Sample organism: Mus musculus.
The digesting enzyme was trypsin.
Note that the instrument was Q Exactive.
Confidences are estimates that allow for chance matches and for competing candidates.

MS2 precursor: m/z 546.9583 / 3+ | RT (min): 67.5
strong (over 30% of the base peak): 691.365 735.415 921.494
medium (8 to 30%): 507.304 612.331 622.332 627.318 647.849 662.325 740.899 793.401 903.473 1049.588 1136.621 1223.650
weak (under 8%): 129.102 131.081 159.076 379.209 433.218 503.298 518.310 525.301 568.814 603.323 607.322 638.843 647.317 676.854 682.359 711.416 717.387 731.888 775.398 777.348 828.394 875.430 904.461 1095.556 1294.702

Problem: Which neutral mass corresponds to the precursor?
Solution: Multiplying (m/z − 1.00728) by 3 gives a neutral mass of 1637.853 Da.

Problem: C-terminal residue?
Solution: K, that is, lysine.

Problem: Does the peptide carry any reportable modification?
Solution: Modifications to report: none.

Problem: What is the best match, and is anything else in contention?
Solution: SAVSASSKWLDGFRK
Chance of being right: 0.99

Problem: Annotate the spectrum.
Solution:
129.102  y1-H2O
131.081  a2
159.076  b2
507.304  y4
525.301  y8 2+
568.814  y9 2+
603.323  y10-H2O 2+
612.331  y10 2+
622.332  y5
638.843  y11-H2O 2+
647.849  y11 2+
682.359  y12-H2O 2+
691.365  y12 2+
731.888  y13-H2O 2+
735.415  y6
740.899  y13 2+
904.461  b9
921.494  y7
1049.588  y8
1136.621  y9
1223.650  y10
1294.702  y11